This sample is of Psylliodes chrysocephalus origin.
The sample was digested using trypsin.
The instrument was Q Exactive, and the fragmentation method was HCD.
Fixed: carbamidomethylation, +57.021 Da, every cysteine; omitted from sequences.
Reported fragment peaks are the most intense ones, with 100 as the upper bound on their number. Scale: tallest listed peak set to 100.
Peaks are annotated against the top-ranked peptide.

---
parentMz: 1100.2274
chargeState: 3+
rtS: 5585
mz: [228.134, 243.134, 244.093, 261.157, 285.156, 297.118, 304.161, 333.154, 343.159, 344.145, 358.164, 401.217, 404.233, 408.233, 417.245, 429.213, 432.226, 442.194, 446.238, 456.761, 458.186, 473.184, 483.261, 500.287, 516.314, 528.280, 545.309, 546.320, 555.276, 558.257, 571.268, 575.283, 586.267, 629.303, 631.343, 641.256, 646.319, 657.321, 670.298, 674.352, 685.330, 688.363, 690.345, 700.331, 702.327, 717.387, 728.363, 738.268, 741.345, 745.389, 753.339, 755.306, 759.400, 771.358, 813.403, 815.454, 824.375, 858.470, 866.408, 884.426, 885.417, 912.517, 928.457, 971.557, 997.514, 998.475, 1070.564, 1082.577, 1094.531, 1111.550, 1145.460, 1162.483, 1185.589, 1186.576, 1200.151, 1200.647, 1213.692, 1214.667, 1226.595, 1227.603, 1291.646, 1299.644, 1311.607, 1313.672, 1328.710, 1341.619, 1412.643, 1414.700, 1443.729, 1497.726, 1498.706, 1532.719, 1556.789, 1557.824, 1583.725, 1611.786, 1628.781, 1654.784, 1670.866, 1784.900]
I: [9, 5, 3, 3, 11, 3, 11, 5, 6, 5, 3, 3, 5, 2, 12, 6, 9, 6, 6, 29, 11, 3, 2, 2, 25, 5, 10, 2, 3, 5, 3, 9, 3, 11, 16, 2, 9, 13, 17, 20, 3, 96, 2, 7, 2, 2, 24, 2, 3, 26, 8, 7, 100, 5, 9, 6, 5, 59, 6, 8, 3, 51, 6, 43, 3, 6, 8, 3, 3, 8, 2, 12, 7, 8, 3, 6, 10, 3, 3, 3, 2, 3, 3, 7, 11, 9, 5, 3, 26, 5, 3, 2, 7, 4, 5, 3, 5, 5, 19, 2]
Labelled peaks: 228.13 is IN internal; 243.13 is LE internal; 244.09 is NE internal; 285.16 is b3; 304.16 is y2; 333.15 is ANF internal; 343.16 is NLD internal; 344.15 is LDD internal; 358.16 is ELD internal; 404.23 is a4; 417.25 is y3; 432.23 is b4; 442.19 is PTNE internal; 446.24 is ANFL internal; 458.19 is NLDD internal; 516.31 is y4; 528.28 is b5-NH3; 545.31 is b5; 555.28 is PTNEL internal; 631.34 is y5; 657.32 is b6-NH3; 674.35 is b6; 688.36 is y6; 728.36 is b7-NH3; 745.39 is b7; 759.40 is y7; 858.47 is y8; 971.56 is y9; 1082.58 is y10-H2O; 1186.58 is b11; 1213.69 is y11; 1328.71 is y12; 1414.70 is b13; 1443.73 is y13; 1497.73 is b14-H2O; 1498.71 is b14-NH3; 1611.79 is b15-NH3; 1670.87 is y15
First choice: VANFLEAPTNELDTINLDDLELVAGDVLER
Confidence in the match: 99%
Mass error: -0.4 ppm
Matched intensity: 63%
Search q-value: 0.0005
Stretches of unproven order: V1-N3, P8-E11, L12-D13, T14-I15, N16-L17, L20-E21, E29-R30